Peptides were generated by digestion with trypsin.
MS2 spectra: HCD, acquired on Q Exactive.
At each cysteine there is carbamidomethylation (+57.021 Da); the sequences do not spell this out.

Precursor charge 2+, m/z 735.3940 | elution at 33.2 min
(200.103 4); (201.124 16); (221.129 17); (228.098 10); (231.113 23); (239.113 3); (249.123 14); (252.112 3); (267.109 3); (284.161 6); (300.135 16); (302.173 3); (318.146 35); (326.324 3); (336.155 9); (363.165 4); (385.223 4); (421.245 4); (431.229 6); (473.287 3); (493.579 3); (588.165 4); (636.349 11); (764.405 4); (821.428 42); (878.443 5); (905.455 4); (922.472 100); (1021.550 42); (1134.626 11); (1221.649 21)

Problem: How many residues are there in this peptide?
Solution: The peptide is 13 residues long.

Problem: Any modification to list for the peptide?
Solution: No.

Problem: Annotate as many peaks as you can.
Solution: 922.472 is y8 | 1021.550 is y9 | 821.428 is y7 | 318.146 is b3-H2O | 231.113 is b2-H2O | 1221.649 is y11 | 221.129 is a2 | 201.124 is internal SL | 249.123 is b2 | 636.349 is y5 | 1134.626 is y10 | 336.155 is b3 | 284.161 is internal TSL-H2O | 431.229 is b4-H2O | 905.455 is y8-NH3 | 200.103 is internal AQ | 363.165 is internal QYA | 764.405 is y6 | 385.223 is y3-NH3 | 473.287 is y4 | 302.173 is internal TSL

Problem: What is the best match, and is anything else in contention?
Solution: FTSLVTGQYAQVR (99%)

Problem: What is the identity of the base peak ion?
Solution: That's y8 at m/z 922.472, in other words the last 8 residues (TGQYAQVR), charge 1+.